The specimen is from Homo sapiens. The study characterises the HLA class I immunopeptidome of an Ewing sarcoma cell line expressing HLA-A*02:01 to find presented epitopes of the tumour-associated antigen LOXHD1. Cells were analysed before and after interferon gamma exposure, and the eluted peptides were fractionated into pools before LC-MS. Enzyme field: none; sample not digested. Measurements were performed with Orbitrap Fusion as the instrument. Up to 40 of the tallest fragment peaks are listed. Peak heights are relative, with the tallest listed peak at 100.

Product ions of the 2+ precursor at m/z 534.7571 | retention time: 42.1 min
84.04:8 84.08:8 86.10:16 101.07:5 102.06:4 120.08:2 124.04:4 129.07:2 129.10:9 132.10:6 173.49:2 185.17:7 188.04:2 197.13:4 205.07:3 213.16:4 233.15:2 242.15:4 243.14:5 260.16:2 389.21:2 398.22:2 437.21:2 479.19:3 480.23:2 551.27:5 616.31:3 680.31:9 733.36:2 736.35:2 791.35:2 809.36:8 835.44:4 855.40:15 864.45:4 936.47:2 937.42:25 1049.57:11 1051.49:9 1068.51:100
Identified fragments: y1 at 132.10, y2 at 260.16, y3 at 389.21, y6 at 736.35, y7 at 864.45, b2 at 205.07, b4 at 480.23, b5 at 551.27, b6 at 680.31, b7 at 809.36, b8 at 937.42, y2-H2O at 242.15, y2-NH3 at 243.14, b6-CH4SO at 616.31, b7-H2O at 791.35, p at 1068.51, imm. E-H2O at 84.04, imm. K-NH3 at 84.08, imm. L/I at 86.10, imm. Q at 101.07, imm. E at 102.06, imm. F at 120.08
First choice: GM(ox)KFAEEQL, near certain, 99%
Modifications: oxidation on M2
Elemental formula: C46H73N11O16S
Calculated monoisotopic mass: 1067.4957 Da
Error: +3.6 ppm
Intensity explained: 73%
Order not fixed by the main ion series: G1-M2